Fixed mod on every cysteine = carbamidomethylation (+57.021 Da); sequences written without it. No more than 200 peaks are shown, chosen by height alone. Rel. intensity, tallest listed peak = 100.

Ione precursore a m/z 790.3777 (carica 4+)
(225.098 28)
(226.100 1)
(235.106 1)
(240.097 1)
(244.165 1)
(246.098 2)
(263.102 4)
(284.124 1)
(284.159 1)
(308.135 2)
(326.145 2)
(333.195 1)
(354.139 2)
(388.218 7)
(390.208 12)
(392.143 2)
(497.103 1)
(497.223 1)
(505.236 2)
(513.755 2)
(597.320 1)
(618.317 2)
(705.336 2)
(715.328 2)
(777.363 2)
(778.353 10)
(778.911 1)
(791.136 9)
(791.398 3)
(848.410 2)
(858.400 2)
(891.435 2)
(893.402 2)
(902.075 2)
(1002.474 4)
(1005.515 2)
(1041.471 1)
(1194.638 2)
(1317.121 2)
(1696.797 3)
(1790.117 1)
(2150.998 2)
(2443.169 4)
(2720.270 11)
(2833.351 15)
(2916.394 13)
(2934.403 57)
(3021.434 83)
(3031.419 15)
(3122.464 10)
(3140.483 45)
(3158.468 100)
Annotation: none
Putative peptide: none found
Measured neutral mass: 3157.482 Da

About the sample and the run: Sampled organism(s): Homo sapiens. Sample details: material: cerebrospinal fluid. The protein sample was treated with trypsin for digestion. Mass spectrometer used: Q Exactive. Peaks come from MaxQuant's processed lists, in which most multiply charged fragments are given as 1+.